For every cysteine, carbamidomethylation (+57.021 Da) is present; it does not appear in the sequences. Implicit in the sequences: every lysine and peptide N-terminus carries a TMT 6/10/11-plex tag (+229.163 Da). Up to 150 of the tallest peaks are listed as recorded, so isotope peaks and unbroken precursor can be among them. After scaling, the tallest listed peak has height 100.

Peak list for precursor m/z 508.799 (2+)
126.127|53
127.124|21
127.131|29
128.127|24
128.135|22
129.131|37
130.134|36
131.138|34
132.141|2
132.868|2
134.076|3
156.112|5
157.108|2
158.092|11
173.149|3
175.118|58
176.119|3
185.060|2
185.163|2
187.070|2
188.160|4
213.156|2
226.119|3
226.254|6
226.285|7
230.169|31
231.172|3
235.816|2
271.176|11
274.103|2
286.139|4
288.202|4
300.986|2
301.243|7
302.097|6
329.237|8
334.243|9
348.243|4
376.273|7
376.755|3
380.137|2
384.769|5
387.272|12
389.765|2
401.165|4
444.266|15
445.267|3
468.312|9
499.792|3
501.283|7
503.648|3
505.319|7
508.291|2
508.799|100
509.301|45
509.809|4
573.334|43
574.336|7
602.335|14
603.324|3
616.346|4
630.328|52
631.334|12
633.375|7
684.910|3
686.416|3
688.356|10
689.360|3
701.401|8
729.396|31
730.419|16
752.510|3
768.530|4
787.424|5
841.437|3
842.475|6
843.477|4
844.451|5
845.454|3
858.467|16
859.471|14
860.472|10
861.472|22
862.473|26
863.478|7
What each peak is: 175.12 (y1), 288.20 (y2), 387.27 (y3), 573.33 (y5), 688.36 (y6), 329.24 (b1), 444.27 (b2), 501.28 (b3), 630.33 (b4), 729.40 (b5), 842.48 (b6), 157.11 (y1-H2O), 158.09 (y1-NH3), 271.18 (y2-NH3), 301.24 (a1), 602.34 (a4), 701.40 (a5), 499.79 (parent-H2O^2), 508.80 (parent^2), 187.07 (int(GE)), 286.14 (int(GEV)), 302.10 (int(DGE)), 401.17 (int(DGEV)), 230.17 (whole tag), 126.13 (reporter ion), 127.12 (reporter ion), 127.13 (reporter ion), 128.13 (reporter ion), 128.14 (reporter ion), 129.13 (reporter ion), 130.13 (reporter ion), 131.14 (reporter ion), 132.14 (reporter ion+i), 176.12 (y1+i), 231.17 (whole tag+i), 445.27 (b2+i), 509.30 (parent^2+i), 574.34 (y5+i), 631.33 (b4+i), 689.36 (y6+i), 843.48 (b6+i)
Ranking:
1) VDGEVLR (0.99)
Modifications: only the fixed ones | Monoisotopic mass: 1015.5865 Da | Backbone bonds with an ion: 6 of 6 | From protein: Endoplasmic reticulum-Golgi intermediate compartment protein 3 (ERGIC3, Q9Y282) | Organism: Homo sapiens | Measured neutral mass: 1015.583 Da

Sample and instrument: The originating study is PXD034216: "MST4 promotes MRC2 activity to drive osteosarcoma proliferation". The biological source of the sample is Homo sapiens. The sample: strain: SaOS-2; material: osteosarcoma cells; tmt mix: MST4 overexpression and empty vector control, three replicates each. Proteolytic enzyme: trypsin. The peptide ions were fragmented by HCD; the mass spectrometer was Orbitrap Fusion.